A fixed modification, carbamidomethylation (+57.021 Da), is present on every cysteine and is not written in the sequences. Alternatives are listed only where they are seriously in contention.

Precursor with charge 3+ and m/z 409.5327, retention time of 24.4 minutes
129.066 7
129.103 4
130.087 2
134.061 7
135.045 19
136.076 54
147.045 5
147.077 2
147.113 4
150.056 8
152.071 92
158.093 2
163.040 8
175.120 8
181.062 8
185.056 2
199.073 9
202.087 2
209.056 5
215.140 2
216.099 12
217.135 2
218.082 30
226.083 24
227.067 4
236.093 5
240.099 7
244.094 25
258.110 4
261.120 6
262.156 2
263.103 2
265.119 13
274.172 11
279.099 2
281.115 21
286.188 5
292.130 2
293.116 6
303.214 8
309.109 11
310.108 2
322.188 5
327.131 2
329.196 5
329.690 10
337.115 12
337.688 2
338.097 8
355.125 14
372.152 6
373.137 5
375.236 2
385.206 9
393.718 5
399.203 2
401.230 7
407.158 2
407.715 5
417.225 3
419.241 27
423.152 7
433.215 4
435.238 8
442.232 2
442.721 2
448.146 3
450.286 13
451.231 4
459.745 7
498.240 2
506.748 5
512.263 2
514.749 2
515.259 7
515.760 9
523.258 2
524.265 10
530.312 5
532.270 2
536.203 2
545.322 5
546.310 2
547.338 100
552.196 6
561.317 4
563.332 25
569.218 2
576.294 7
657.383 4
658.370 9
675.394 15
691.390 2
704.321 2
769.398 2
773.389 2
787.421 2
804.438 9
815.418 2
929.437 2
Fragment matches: no assignments
Best hit: unassigned

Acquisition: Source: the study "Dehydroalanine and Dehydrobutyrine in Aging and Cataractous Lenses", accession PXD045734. The biological source of the sample is Homo sapiens. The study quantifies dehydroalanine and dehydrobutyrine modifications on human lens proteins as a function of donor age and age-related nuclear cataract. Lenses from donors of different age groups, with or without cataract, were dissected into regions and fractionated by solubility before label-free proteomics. The sample: material: lens fiber cells; extract: urea-insoluble fraction; lens region: outer nucleus. The peptides result from digestion with trypsin. Instrument and fragmentation method: Q Exactive, HCD.